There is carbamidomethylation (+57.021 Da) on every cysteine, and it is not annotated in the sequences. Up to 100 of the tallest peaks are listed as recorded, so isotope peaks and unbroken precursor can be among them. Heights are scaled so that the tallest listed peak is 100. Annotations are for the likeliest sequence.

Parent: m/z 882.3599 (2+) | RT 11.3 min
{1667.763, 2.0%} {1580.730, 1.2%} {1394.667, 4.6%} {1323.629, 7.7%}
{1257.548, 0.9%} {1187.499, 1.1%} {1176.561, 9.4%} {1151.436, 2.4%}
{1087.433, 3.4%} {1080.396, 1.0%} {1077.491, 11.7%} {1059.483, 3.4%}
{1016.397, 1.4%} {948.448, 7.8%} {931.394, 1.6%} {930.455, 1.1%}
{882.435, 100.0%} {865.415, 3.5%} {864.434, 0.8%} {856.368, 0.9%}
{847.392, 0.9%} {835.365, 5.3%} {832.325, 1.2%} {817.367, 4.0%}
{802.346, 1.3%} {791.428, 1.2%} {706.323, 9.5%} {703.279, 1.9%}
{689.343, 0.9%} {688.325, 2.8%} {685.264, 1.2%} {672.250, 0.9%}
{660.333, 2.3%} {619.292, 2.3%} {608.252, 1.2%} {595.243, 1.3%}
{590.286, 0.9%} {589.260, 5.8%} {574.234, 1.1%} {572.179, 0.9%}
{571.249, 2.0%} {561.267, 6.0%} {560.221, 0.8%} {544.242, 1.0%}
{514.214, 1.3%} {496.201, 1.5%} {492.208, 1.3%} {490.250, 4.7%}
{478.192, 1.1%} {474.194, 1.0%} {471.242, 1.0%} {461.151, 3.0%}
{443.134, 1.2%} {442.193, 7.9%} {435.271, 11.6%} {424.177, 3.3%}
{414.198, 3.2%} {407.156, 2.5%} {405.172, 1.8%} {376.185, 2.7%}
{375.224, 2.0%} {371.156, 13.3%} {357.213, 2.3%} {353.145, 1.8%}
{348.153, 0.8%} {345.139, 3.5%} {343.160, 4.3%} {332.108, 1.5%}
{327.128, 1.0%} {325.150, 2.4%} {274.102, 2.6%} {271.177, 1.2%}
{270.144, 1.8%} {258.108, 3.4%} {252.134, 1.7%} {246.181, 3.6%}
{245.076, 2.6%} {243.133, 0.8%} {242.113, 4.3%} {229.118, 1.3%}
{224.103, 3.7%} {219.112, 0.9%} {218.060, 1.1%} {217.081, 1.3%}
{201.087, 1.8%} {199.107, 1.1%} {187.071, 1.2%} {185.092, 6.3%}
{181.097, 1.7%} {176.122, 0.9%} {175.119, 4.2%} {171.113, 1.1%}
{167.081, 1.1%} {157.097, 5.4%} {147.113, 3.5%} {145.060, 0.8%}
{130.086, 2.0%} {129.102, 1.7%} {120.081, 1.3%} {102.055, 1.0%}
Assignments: y1+ (147.113); y5+ (672.250); y8+ (1080.396); y9+ (1151.436); b2+ (245.076); b5+ (514.214); y1-H2O+ (129.102); y1-NH3+ (130.086); y5-CH4SO+ (608.252); y7-CH4SO+ (856.368); y8-CH4SO+ (1016.397); y9-CH4SO+ (1087.433); y11-CH4SO+ (1257.548); y12-NH3++ (703.279); b5-H2O+ (496.201); a1+ (102.055); a2+ (217.081); immonium F (120.081)
Matches:
#1 EDPTAVACTFSCM[Oxidation]MK (0.50)
#2 EDPTAVACTFSCMM[Oxidation]K (0.40)

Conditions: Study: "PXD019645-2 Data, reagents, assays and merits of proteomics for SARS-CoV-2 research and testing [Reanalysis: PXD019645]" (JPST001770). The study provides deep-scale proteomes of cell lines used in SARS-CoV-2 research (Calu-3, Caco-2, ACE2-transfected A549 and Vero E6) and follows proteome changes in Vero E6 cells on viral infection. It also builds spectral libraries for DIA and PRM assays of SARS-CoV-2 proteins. Enzymatic digestion was performed using trypsin. The mass spectrometer was Orbitrap Fusion Lumos.